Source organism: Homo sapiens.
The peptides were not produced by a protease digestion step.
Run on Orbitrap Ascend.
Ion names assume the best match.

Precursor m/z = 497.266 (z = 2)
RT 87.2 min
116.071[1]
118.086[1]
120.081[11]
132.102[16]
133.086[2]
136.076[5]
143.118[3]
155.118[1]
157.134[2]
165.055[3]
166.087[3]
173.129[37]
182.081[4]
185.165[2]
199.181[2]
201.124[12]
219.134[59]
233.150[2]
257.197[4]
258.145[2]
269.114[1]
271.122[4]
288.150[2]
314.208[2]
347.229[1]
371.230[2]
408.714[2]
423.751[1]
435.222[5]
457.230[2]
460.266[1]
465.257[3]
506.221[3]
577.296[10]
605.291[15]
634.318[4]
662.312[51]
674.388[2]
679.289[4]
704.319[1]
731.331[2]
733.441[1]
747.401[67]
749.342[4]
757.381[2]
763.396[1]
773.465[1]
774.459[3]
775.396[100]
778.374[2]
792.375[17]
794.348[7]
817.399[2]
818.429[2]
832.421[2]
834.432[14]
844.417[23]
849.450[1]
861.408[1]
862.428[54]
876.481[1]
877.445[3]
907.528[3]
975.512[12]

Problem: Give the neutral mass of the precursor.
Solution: Taking the proton mass 1.00728 off the m/z and then multiplying by 2 gives 992.517 Da.

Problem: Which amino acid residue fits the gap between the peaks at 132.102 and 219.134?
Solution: The spacing of 87.032 matches serine (S), whose residue mass is 87.032.

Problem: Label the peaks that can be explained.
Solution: y(1) at 132.102 | y(2)-H2O at 201.124 | y(2) at 219.134 | int(GLS) at 258.145 | b(2)-NH3 at 271.122 | b(2) at 288.150 | y(3)-H2O at 314.208 | y(4)-H2O at 371.230 | b(4) at 506.221 | a(5) at 577.296 | b(5) at 605.291 | a(6) at 634.318 | b(6) at 662.312 | a(7) at 747.401 | b(7)-H2O at 757.381 | b(7) at 775.396 | a(8) at 834.432 | b(8)-H2O at 844.417 | b(8) at 862.428

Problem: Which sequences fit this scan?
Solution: MRMSVGLSL (prob. 99%)

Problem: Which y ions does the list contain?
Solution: y1 and y2.